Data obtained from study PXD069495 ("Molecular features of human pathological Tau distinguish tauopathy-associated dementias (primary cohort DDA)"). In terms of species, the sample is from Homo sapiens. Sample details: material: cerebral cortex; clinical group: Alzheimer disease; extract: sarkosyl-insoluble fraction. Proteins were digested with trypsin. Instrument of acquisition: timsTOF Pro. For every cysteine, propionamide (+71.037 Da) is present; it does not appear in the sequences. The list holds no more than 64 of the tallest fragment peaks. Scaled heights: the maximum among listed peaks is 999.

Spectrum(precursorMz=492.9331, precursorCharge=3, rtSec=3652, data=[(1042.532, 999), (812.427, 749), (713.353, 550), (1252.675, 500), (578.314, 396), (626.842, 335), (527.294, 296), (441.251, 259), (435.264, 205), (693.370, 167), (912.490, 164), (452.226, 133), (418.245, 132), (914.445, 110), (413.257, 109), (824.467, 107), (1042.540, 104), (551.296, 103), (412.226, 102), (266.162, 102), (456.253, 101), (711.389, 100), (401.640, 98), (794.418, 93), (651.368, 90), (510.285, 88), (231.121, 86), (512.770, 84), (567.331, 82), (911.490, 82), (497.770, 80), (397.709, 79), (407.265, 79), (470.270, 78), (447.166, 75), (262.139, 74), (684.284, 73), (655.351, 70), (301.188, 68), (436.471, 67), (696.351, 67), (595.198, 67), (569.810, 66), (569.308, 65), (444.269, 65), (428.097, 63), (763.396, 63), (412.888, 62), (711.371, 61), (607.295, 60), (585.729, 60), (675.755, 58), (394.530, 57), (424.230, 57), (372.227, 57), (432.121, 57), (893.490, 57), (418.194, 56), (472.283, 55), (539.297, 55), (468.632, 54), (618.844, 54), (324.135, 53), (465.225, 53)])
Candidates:
* [Gln->pyro-Glu]-QLPIMVVGEHKDK [0.99]
Modified residues: cyclisation to pyroglutamate on the N-terminus | Formula: C66H109N17O19S | Theoretical neutral mass: 1475.7806 Da | Error: -2.1 ppm | Cleavages seen: 8 of 12 | From protein: WD repeat-containing protein 47 (WDR47, O94967)
Matched peaks:
262.139,y2
527.294,y4
713.353,y6
812.427,y7
911.490,y8
456.253,y8++
1042.532,y9
578.314,y10++
1252.675,y11
626.842,y11++
435.264,b4
372.227,y3-H2O
794.418,y7-H2O
397.709,y7-H2O++
893.490,y8-H2O
512.770,y9-H2O++
569.308,y10-H2O++
407.265,a4
266.162,int. HK
441.251,int. PIMV
452.226,int. GEHK
569.810,y10-H2O++ 13C